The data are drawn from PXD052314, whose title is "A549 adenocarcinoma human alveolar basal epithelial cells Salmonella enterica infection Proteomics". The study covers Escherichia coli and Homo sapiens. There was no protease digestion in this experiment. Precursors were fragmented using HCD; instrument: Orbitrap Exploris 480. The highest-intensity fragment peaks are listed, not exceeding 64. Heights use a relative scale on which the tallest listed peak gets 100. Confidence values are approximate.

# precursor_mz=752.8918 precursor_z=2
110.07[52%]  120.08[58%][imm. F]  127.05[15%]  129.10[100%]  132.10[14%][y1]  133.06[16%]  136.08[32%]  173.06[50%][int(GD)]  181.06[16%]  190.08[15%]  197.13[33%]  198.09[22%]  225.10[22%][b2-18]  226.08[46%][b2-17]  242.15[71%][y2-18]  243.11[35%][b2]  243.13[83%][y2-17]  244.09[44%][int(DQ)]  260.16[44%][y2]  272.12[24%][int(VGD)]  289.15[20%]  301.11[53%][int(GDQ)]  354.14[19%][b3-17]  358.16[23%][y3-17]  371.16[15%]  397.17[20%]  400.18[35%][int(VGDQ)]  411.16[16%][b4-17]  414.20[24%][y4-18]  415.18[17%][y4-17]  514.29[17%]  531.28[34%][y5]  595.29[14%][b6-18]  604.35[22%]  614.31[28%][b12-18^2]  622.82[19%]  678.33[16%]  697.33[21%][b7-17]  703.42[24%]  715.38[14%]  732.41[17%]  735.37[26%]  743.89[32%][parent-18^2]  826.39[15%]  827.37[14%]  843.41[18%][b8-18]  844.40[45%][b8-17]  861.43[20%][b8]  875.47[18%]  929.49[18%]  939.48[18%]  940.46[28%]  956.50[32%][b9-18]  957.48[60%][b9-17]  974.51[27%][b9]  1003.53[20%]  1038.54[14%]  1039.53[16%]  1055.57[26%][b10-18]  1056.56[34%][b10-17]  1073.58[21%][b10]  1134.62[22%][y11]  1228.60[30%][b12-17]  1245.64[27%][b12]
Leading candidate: QNQGGKTFIVGDQI
ID confidence: 0.99
Calculated mass: 1503.7682 Da | Bond coverage: 7 of 13 | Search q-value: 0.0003 | Protein: Glutathione S-transferase P (GSTP1, P09211) | Taxon: Homo sapiens | Precursor neutral mass: 1503.769 Da